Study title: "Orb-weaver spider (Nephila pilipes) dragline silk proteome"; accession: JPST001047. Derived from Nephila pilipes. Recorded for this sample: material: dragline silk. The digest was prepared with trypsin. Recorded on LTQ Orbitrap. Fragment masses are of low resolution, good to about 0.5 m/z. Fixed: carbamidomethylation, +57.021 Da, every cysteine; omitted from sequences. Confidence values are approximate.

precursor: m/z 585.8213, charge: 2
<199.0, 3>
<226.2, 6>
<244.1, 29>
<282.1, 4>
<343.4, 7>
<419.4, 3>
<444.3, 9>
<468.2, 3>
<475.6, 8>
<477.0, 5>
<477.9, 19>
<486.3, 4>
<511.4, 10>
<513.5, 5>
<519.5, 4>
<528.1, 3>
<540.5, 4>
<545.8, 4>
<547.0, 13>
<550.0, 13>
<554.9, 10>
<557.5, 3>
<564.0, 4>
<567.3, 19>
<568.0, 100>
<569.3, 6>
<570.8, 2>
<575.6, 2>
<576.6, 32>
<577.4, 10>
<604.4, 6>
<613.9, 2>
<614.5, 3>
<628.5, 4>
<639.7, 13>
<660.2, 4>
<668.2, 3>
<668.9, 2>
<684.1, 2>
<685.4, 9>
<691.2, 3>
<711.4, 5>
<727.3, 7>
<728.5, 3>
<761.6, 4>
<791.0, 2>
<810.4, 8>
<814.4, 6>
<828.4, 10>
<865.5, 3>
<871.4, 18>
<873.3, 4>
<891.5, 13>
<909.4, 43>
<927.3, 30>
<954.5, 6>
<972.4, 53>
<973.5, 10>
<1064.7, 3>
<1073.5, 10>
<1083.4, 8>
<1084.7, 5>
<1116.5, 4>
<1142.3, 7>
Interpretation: PTTGEQLTVPK
Confidence: confident
Mods: none
Formula: C51H87N13O18
Monoisotopic mass: 1169.6292 Da
Intensity explained: 48%
Protein's organism: Nephila pilipes
Neutral mass: 1169.628 Da
Stretches of unproven order: Q6-L7, P10-K11
Labelled peaks: 199.0 b2, 244.1 y2, 282.1 b3-H2O, 444.3 y4, 468.2 b5-H2O, 477.9 y9-H2O^2+, 486.3 b5, 576.6 parent-H2O^2+, 685.4 y6, 727.3 b7, 728.5 b7 isotope, 810.4 b8-H2O, 814.4 y7, 828.4 b8, 871.4 y8, 909.4 b9-H2O, 927.3 b9, 954.5 y9-H2O, 972.4 y9, 973.5 y9 isotope, 1073.5 y10